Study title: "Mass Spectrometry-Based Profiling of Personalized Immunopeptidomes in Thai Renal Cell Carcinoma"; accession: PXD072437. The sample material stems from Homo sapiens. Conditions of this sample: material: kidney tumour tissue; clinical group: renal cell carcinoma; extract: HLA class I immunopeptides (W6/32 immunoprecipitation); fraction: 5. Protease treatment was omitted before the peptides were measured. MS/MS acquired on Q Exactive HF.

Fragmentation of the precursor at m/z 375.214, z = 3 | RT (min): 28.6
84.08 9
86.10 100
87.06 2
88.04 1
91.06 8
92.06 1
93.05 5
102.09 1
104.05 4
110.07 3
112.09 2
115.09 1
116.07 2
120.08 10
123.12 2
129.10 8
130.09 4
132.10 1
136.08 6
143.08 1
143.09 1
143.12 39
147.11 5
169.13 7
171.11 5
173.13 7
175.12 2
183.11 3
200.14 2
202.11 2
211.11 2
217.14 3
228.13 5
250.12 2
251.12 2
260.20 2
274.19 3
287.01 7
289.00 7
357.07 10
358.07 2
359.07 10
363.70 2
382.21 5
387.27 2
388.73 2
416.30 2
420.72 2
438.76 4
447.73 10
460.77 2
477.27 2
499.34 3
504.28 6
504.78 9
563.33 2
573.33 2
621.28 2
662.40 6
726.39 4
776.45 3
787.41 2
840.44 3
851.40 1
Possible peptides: {"GILNYM(+15.99)IRK": 0.98}
Monoisotopic mass: 1122.6220 Da; Explained intensity: 58%; Backbone bonds with an ion: 6 of 8; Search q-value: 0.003; Organism: Homo sapiens; Precursor neutral mass: 1122.620 Da; Order not shown by the fragments: G1-I2, I7-R8
Ions assigned: 86.10 is imm(L/I), 143.12 is a2, 84.08 is imm(K-NH3), 129.10 is y1-H2O, 136.08 is imm(Y), 662.40 is y5-CH4SO, 171.11 is b2, 147.11 is y1, 228.13 is LN internal, 104.05 is imm(M), 130.09 is y1-NH3, 726.39 is y5, 499.34 is y4-CH4SO, 840.44 is y6, 363.70 is y5++, 112.09 is imm(R-NH3), 563.33 is y4, 420.72 is y6++, 477.27 is y7++, 87.06 is imm(N), 416.30 is y3, 388.73 is y6-CH4SO++, 200.14 is y3-NH3++